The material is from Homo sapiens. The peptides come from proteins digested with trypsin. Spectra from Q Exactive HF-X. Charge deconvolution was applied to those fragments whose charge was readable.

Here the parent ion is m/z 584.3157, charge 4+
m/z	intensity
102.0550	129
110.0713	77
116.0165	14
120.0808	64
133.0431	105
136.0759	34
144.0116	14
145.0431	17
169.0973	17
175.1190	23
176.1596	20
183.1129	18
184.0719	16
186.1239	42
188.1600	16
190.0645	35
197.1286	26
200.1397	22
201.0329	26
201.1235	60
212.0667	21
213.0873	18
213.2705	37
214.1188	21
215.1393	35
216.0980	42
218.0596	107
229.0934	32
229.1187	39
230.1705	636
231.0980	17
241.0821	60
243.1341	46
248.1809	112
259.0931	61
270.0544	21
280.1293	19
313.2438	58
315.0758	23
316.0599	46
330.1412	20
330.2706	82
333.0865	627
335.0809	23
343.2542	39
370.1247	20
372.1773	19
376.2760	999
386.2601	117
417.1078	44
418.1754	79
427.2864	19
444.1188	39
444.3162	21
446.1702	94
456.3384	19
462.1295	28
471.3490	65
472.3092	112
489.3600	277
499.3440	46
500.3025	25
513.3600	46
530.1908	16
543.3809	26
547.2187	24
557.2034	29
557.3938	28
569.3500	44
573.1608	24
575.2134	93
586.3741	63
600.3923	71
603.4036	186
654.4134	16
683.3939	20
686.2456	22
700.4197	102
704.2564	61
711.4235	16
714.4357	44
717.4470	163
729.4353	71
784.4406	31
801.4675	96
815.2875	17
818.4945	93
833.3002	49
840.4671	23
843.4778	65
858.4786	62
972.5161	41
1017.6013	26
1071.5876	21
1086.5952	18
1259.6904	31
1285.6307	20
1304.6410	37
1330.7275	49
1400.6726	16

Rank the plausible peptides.
C[+57.0215]GDLEEELK[+229.1629]NVTNNLK[+229.1629] (prob. 99%)

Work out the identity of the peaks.
y1: 376.28
y2: 489.36
y3: 603.40
y4: 717.45
y5: 818.49
b2: 218.06
b3: 333.09
b4: 446.17
b5: 575.21
b6: 704.26
b7: 833.30
y2-H2O: 471.35
y3-NH3: 586.37
y4-NH3: 700.42
y5-NH3: 801.47
b3-H2O: 315.08
b5-H2O: 557.20
b6-H2O: 686.25
b7-H2O: 815.29
b9-H2O: 1285.63
a1: 133.04
a2: 190.06
a4: 418.18
a5: 547.22
internal VT-H2O: 183.11
internal NV-CO: 186.12
internal VT: 201.12
internal NV: 214.12
internal LE-CO: 215.14
internal TN: 216.10
internal NN: 229.09
internal DL: 229.12
internal EE-CO: 231.10
internal EE-H2O: 241.08
internal LE: 243.13
internal EE: 259.09
internal TNN: 330.14
internal LEE: 372.18
internal K[+229.1629]N-CO: 444.32
internal K[+229.1629]N: 472.31
internal ELK[+229.1629]: 600.39
internal ELK[+229.1629]N: 714.44
internal EELK[+229.1629]: 729.44
imm. E: 102.06
intact tag: 230.17

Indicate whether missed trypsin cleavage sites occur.
1, namely after K9.